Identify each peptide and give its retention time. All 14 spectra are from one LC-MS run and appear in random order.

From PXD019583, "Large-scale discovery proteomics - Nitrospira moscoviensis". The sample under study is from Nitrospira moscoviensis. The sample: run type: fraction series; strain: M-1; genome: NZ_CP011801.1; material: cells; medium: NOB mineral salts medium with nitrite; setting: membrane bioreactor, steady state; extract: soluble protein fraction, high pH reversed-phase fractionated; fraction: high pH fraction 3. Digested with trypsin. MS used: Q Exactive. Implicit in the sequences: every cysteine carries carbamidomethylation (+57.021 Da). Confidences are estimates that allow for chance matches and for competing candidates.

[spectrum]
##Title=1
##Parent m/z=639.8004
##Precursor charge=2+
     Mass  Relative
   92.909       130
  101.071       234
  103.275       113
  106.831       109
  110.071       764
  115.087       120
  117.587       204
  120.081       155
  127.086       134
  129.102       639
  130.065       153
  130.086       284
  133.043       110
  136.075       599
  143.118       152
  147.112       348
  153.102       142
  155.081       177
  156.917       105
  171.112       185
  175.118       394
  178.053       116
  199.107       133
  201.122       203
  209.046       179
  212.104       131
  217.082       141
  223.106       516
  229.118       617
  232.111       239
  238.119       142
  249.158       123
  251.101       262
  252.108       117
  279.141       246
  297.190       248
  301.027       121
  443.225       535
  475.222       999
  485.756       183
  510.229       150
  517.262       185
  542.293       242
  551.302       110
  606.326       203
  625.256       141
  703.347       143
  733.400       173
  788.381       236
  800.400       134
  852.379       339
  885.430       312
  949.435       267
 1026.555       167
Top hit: LDTPGGLDTSM[Oxidation]R (very strong)
Marked peaks: y1 = 175.118, a2 = 201.122, int PGG = 212.104, b2 = 229.118, y9-CH4SO(2+) = 443.225, y9(2+) = 475.222, y4 = 510.229, y5 = 625.256, y8-CH4SO = 788.381, y8 = 852.379, y9 = 949.435
RT: 35.9 min

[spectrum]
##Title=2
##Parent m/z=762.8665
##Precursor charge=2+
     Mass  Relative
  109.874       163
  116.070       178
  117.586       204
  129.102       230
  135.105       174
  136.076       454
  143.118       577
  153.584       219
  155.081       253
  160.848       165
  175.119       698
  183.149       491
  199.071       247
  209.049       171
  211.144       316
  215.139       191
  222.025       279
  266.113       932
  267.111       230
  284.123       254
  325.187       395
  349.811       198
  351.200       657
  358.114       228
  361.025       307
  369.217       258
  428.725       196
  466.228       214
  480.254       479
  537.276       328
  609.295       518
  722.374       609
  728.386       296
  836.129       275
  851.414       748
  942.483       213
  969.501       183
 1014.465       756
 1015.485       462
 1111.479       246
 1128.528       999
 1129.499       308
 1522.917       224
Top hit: EGPLNYELEAYAR (very strong)
Marked peaks: imm Y = 136.076, y1 = 175.119, b3-H2O = 266.113, b3 = 284.123, int PLN = 325.187, y4 = 480.254, y5 = 609.295, y6 = 722.374, y7 = 851.414, y9 = 1128.528
RT: 68.7 min

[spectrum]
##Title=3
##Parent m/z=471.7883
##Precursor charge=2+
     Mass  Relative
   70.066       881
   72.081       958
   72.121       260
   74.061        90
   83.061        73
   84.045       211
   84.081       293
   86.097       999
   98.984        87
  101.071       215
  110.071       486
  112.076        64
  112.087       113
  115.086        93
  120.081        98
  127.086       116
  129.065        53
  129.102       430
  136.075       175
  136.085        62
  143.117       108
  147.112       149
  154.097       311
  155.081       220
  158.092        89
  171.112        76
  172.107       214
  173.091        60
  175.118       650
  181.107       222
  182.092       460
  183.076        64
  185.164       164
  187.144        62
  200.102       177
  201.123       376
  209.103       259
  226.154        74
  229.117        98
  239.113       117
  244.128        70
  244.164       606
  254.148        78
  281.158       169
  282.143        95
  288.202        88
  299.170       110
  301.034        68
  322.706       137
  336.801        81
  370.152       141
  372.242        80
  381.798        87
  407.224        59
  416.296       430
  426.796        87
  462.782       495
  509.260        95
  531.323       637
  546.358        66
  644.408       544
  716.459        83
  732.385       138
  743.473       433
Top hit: QAVIDKLR (very strong)
Marked peaks: imm V = 72.081, imm Q-NH3 = 84.045, imm K-NH3 = 84.081, imm L/I = 86.097, a1 = 101.071, imm R-NH3 = 112.087, int AV-CO = 143.117, y1-NH3 = 158.092, int AV = 171.112, a2 = 172.107, y1 = 175.118, b2-H2O = 182.092, b2-NH3 = 183.076, b2 = 200.102, int ID-CO = 201.123, int ID = 229.117, int DK = 244.128, b3-H2O = 281.158, b3-NH3 = 282.143, y2 = 288.202, b3 = 299.170, y5(2+) = 322.706, y6(2+) = 372.242, y3 = 416.296, precursor-H2O(2+) = 462.782, y4 = 531.323, y5 = 644.408, y6 = 743.473
RT: 20.7 min

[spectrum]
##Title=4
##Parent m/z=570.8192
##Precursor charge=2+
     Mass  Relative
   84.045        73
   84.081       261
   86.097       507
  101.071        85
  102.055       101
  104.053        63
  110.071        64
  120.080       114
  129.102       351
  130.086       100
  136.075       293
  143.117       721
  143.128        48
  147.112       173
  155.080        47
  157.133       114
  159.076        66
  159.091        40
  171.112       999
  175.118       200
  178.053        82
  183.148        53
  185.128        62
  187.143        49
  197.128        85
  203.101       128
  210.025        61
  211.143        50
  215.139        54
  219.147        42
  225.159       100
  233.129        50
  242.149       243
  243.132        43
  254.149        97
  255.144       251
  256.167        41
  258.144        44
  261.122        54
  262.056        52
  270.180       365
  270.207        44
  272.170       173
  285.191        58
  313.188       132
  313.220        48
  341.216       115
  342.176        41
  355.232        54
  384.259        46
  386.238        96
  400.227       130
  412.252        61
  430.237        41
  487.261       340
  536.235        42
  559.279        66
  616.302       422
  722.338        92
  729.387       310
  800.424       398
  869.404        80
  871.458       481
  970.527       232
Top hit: AVVAALESGAPR (very strong)
Marked peaks: imm E-H2O = 84.045, imm L/I = 86.097, imm E = 102.055, a2 = 143.117, int AL-CO = 157.133, b2 = 171.112, y1 = 175.118, int AL = 185.128, int LE-CO = 215.139, int VAA = 242.149, int LE = 243.132, y2-NH3 = 255.144, int AAL = 256.167, b3 = 270.180, y2 = 272.170, a4 = 313.220, b4 = 341.216, int VAAL = 355.232, a5 = 384.259, y4 = 400.227, b5 = 412.252, y5 = 487.261, y6 = 616.302, y7 = 729.387, y8 = 800.424, y9 = 871.458, y10 = 970.527
RT: 38.3 min

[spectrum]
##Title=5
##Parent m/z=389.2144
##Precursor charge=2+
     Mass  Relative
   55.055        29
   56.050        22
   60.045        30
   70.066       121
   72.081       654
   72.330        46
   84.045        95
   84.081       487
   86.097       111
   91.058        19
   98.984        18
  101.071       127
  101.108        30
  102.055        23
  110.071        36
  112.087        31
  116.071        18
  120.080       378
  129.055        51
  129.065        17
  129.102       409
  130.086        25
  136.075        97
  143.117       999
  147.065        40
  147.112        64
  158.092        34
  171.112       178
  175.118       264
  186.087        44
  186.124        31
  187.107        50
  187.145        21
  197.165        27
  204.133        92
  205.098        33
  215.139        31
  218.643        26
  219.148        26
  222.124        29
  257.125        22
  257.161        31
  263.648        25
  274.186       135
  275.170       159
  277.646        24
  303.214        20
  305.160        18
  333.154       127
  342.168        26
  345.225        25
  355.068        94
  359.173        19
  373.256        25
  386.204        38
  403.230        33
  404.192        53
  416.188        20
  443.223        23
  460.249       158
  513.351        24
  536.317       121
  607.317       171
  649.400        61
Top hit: AVFGQAGK (very strong)
Marked peaks: imm V = 72.081, imm Q-NH3 = 84.045, imm K-NH3 = 84.081, imm Q = 101.071, imm K = 101.108, imm F = 120.080, int AG = 129.065, y1-H2O = 129.102, y1-NH3 = 130.086, a2 = 143.117, y1 = 147.112, int GQ-CO = 158.092, b2 = 171.112, int GQ = 186.087, y2-H2O = 186.124, y2-NH3 = 187.107, y2 = 204.133, int FG = 205.098, int GQA = 257.125, y3-H2O = 257.161, y3 = 275.170, int FGQ = 333.154, y4-NH3 = 386.204, y4 = 403.230, int FGQA = 404.192, y5-NH3 = 443.223, y5 = 460.249, y6 = 607.317
RT: 12.3 min

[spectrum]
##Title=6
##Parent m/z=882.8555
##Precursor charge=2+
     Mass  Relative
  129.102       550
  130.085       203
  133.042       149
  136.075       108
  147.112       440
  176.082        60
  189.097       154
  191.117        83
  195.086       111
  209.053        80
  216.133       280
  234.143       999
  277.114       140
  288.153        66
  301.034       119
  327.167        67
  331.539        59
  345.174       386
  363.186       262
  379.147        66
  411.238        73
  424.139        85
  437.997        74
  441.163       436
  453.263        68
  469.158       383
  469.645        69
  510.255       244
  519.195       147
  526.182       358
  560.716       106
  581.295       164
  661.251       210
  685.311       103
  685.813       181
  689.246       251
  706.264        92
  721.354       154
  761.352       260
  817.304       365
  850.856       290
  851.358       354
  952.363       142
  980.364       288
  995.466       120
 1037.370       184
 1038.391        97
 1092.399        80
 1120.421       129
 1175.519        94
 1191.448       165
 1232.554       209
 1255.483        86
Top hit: GGGCHGYQYGM[Oxidation]AFESK (very strong)
Marked peaks: y1-H2O = 129.102, y1-NH3 = 130.085, imm C(cam) = 133.042, imm Y = 136.075, y1 = 147.112, int HG = 195.086, y2-H2O = 216.133, y2 = 234.143, y3-H2O = 345.174, y3 = 363.186, a5 = 441.163, b5 = 469.158, y4 = 510.255, b10(2+) = 519.195, b6 = 526.182, y5 = 581.295, a7 = 661.251, b7 = 689.246, b8 = 817.304, precursor-CH4SO(2+) = 850.856, precursor-CH4SO(2+) isotope = 851.358, a9 = 952.363, b9 = 980.364, b10 = 1037.370, b11-CH4SO = 1120.421, y11-CH4SO = 1232.554
RT: 32.4 min

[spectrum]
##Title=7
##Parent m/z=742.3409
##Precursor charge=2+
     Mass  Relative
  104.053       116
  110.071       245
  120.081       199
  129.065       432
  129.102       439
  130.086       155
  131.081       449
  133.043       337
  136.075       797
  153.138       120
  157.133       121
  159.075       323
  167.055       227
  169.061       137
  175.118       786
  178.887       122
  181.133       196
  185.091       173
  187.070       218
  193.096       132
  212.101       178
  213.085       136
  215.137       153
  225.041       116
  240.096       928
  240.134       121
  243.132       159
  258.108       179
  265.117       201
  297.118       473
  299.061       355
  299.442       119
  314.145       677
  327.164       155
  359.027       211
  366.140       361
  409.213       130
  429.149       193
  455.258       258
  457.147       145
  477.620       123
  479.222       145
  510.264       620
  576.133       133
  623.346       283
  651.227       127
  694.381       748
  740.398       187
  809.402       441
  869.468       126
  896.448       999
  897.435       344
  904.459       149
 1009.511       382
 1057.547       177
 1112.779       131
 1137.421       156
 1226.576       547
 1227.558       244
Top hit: EQGCLSDAITAYR (very strong)
Marked peaks: imm C(cam) = 133.043, imm Y = 136.075, int DA-CO = 159.075, y1 = 175.118, int DA = 187.070, int IT = 215.137, b2-H2O = 240.096, b2 = 258.108, b3-H2O = 297.118, y3 = 409.213, b4-H2O = 457.147, y4 = 510.264, y5 = 623.346, y6 = 694.381, y7 = 809.402, y8 = 896.448, y9 = 1009.511, y11 = 1226.576
RT: 55.3 min

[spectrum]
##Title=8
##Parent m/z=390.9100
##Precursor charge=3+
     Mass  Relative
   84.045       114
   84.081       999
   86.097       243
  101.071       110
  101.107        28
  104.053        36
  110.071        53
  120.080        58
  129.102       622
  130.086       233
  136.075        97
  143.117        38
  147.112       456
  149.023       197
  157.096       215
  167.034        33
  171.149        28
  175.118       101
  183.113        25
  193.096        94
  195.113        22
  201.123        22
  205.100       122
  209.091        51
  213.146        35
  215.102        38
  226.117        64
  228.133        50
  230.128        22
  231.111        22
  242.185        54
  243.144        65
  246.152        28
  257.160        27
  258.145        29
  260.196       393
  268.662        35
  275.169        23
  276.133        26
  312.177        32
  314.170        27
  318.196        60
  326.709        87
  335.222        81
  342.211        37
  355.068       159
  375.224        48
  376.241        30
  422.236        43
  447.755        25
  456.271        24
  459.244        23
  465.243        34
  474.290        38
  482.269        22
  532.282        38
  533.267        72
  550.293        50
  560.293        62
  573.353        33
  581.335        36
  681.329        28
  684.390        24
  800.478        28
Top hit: KNKVQVVDLK (very strong)
Marked peaks: imm Q-NH3 = 84.045, imm K-NH3 = 84.081, imm L/I = 86.097, imm Q = 101.071, a1 = 101.107, y1-H2O = 129.102, y1-NH3 = 130.086, y1 = 147.112, b2-NH3 = 226.117, y2-H2O = 242.185, b2 = 243.144, y2 = 260.196, int VVD = 314.170, y6-H2O(2+) = 342.211, y3 = 375.224, b8-NH3(2+) = 447.755, b8(2+) = 456.271, y4 = 474.290, y5 = 573.353, b5-NH3 = 581.335, y6-NH3 = 684.390, y7 = 800.478
RT: 12.2 min

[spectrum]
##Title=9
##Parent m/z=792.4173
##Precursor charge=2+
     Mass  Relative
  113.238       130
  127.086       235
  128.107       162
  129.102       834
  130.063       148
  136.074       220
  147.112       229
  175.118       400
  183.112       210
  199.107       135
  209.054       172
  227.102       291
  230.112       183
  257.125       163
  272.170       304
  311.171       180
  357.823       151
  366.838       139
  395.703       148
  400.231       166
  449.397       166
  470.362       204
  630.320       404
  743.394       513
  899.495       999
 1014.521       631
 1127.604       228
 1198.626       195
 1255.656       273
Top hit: VTQGALDGVITEQPR (very strong)
Marked peaks: y1 = 175.118, b2-H2O = 183.112, int TQ = 230.112, int QGA = 257.125, y2 = 272.170, b3-H2O = 311.171, y3 = 400.231, y5 = 630.320, y6 = 743.394, y8 = 899.495, y9 = 1014.521, y10 = 1127.604, y11 = 1198.626, y12 = 1255.656
RT: 50.6 min

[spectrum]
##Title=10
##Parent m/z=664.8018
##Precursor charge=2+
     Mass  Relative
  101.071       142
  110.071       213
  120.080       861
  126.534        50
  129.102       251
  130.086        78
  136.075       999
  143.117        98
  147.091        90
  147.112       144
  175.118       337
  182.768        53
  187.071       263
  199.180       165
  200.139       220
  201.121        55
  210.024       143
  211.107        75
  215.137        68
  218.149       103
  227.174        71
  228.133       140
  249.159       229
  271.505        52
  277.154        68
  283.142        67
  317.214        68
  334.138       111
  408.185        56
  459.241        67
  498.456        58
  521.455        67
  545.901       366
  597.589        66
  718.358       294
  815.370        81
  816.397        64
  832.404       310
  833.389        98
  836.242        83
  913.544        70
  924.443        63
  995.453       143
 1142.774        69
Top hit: EGFYNGTTFHR (very strong)
Marked peaks: imm H = 110.071, imm F = 120.080, imm Y = 136.075, y1 = 175.118, b2 = 187.071, b3 = 334.138, y7-NH3(2+) = 408.185, y3 = 459.241, y6 = 718.358, y7-NH3 = 815.370, y7 = 832.404, y8 = 995.453
RT: 37.7 min

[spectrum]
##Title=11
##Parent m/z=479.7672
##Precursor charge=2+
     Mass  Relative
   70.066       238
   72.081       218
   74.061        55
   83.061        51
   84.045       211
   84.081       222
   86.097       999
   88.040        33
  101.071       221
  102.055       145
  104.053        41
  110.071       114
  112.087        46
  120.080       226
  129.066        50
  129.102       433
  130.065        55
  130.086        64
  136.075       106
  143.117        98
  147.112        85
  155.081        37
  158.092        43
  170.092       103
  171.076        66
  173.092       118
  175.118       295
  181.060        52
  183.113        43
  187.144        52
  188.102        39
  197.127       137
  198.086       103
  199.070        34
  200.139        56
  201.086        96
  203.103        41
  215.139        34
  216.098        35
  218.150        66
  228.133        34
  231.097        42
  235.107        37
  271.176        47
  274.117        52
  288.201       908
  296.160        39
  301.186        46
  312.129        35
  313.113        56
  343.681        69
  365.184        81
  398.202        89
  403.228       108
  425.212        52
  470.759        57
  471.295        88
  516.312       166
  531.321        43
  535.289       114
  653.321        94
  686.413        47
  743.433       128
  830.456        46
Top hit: QSGGILDIR (very strong)
Marked peaks: imm Q-NH3 = 84.045, imm L/I = 86.097, imm D = 88.040, a1 = 101.071, imm R-NH3 = 112.087, y1-NH3 = 158.092, y1 = 175.118, a2 = 188.102, b2-H2O = 198.086, b2-NH3 = 199.070, b2 = 216.098, int GGI = 228.133, y2-NH3 = 271.176, y2 = 288.201, b4-H2O = 312.129, b4-NH3 = 313.113, y3 = 403.228, b5-H2O = 425.212, precursor-H2O(2+) = 470.759, y4 = 516.312, b7-H2O = 653.321, y6 = 686.413, y7 = 743.433
RT: 41.1 min

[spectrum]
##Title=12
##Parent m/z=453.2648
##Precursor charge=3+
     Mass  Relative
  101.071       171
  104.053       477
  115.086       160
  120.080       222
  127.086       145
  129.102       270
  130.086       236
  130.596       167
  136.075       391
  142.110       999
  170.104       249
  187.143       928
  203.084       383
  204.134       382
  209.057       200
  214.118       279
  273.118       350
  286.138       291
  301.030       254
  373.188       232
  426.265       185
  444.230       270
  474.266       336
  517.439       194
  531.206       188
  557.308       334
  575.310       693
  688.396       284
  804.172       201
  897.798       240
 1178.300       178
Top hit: AAAMVLIITGNVGK (very strong)
Marked peaks: imm M = 104.053, a2 = 115.086, y1-H2O = 129.102, y1-NH3 = 130.086, y2 = 204.134, b3 = 214.118, int TGN = 273.118, int AAMV = 373.188, b5 = 444.230, y5 = 474.266, b6 = 557.308, y6 = 575.310, y7 = 688.396
RT: 71.1 min

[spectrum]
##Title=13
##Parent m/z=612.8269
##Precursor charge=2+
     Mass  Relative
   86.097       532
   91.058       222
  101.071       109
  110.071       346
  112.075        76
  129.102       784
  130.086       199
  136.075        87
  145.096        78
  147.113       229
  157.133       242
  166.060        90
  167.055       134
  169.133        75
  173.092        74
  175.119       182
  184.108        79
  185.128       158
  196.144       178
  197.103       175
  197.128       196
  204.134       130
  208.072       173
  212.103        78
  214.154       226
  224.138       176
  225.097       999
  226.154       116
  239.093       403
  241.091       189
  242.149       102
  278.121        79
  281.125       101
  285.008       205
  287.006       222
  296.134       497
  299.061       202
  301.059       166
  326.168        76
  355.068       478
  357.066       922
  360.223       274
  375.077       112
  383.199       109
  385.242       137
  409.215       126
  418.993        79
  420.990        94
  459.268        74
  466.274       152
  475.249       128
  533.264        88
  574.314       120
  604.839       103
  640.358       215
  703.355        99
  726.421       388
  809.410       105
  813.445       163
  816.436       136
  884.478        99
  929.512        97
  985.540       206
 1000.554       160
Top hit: SHALLEVDGGVK (strong)
Marked peaks: imm L/I = 86.097, imm H = 110.071, y1-H2O = 129.102, y1-NH3 = 130.086, y1 = 147.113, a2 = 197.103, b2 = 225.097, b3-H2O = 278.121, b3 = 296.134, b6(2+) = 326.168, y4 = 360.223, b4 = 409.215, y5 = 475.249, y6 = 574.314, y7 = 703.355, y8 = 816.436, y9 = 929.512, y10 = 1000.554
RT: 31.8 min

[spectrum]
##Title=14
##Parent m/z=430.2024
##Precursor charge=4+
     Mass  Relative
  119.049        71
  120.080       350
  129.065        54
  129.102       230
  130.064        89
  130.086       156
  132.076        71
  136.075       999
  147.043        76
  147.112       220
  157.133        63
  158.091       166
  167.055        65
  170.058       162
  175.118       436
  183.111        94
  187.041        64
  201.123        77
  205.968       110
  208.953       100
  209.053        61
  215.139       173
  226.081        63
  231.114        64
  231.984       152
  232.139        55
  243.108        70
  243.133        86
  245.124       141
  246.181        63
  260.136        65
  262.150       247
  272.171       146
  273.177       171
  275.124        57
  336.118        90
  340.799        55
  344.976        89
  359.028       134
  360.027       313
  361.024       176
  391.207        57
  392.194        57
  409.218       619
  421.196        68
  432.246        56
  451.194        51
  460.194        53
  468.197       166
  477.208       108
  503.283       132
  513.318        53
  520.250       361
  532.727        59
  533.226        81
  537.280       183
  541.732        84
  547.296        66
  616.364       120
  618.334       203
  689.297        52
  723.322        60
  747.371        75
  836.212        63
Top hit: YGDIHHETEVQFSR (very strong)
Marked peaks: imm F = 120.080, imm Y = 136.075, y1-NH3 = 158.091, y1 = 175.118, y2-NH3 = 245.124, y4-H2O(2+) = 260.136, y2 = 262.150, int HH = 275.124, b3 = 336.118, y3-H2O = 391.207, y3-NH3 = 392.194, y3 = 409.218, b8-H2O(2+) = 468.197, b8(2+) = 477.208, y4-NH3 = 520.250, b9-H2O(2+) = 532.727, y4 = 537.280, b9(2+) = 541.732, y5-H2O = 618.334, b6 = 723.322, y6-H2O = 747.371
RT: 34.3 min